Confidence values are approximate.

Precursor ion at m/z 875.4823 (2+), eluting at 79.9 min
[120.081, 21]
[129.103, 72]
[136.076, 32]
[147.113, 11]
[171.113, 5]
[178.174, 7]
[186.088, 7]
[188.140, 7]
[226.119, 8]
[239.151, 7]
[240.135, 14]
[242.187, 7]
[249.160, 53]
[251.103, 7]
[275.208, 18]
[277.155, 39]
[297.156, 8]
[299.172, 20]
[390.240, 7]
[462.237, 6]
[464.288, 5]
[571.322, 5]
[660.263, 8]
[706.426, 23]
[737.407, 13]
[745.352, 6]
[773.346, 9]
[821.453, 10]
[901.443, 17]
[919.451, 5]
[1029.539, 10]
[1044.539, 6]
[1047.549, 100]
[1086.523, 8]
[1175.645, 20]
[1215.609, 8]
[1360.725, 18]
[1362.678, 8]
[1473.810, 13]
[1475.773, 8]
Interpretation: YILGQKPEDGGGFLKK
Certainty: 99%
Alternative assignments: none
Theoretical neutral mass: 1748.9461 Da | Precursor error: +2.2 ppm | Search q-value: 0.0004 | Order taken from the database: Y1-I2, G4-Q5, P7-E8
Ion assignments: 120.081: F immonium; 129.103: y1-H2O; 136.076: Y immonium; 147.113: y1; 171.113: internal-LG; 186.088: internal-GQ; 242.187: internal-LK; 249.160: a2; 275.208: y2; 277.155: b2; 299.172: internal-LGQ; 390.240: b3; 706.426: y7; 737.407: y14^2; 821.453: y8; 1029.539: y10-H2O; 1044.539: b9; 1047.549: y10; 1175.645: y11; 1215.609: b12; 1360.725: y13; 1362.678: b13; 1473.810: y14

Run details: enzyme=trypsin. Spectra were acquired by HCD fragmentation; the instrument was Orbitrap Fusion Lumos.